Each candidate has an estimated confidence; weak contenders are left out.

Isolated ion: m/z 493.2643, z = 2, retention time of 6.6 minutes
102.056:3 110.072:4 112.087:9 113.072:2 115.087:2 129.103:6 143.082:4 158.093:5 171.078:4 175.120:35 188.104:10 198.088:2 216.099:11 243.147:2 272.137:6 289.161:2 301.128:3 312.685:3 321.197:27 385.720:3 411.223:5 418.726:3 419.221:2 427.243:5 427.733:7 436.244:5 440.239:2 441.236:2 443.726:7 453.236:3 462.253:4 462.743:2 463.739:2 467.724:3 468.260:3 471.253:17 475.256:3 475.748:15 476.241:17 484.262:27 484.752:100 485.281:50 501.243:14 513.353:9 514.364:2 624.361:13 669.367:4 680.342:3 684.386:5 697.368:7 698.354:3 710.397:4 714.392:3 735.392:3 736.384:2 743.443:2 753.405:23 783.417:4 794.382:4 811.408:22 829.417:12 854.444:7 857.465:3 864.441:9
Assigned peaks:
| m/z | ion |
|---|---|
| 484.752 | precursor-NH3++ |
| 485.281 | y4 |
| 175.120 | y1 |
| 484.262 | precursor-H2O++ |
| 321.197 | y5++ |
| 753.405 | y6-NH3 |
| 811.408 | b7 |
| 501.243 | b4 |
| 624.361 | y5-NH3 |
| 216.099 | b2 |
| 188.104 | a2 |
| 112.087 | imm R-NH3 |
| 427.733 | y7-NH3++ |
| 854.444 | y7-NH3 |
| 697.368 | b6 |
| 272.137 | y2-NH3 |
| 158.093 | y1-NH3 |
| 436.244 | y7++ |
| 783.417 | a7 |
| 794.382 | b7-NH3 |
| 669.367 | a6 |
| 468.260 | y4-NH3 |
| 102.056 | imm E |
| 385.720 | y6++ |
| 680.342 | b6-NH3 |
| 312.685 | y5-NH3++ |
| 243.147 | y4++ |
| 289.161 | y2 |
| 198.088 | b2-H2O |
Ranked matches:
- NTERPVNR: high
PTMs: none | Formula: C39H68N16O14 | Calculated mass: 984.5101 Da | Precursor mass error: +4.0 ppm | Explained intensity: 70% | Backbone bonds with an ion: 6 of 7 | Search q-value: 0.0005 | Protein match: Methylenetetrahydrofolate reductase (DEACI_0514, A0A8S0X389) | Residues: 342-349 | Observed mass: 984.514 Da | Order not fixed by the main ion series: P5-V6

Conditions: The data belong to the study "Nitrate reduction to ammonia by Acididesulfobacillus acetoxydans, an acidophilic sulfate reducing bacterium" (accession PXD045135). Organism(s): Acididesulfobacillus acetoxydans. Conditions of this sample: strain: DSM 29876; material: cells; medium: anoxic basal medium with glycerol and yeast extract; time: mid-exponential phase; treatment: nitrate as electron acceptor (20 mM nitrate). Cleavage enzyme: trypsin. Instrument = Orbitrap Exploris 480; fragmentation = HCD.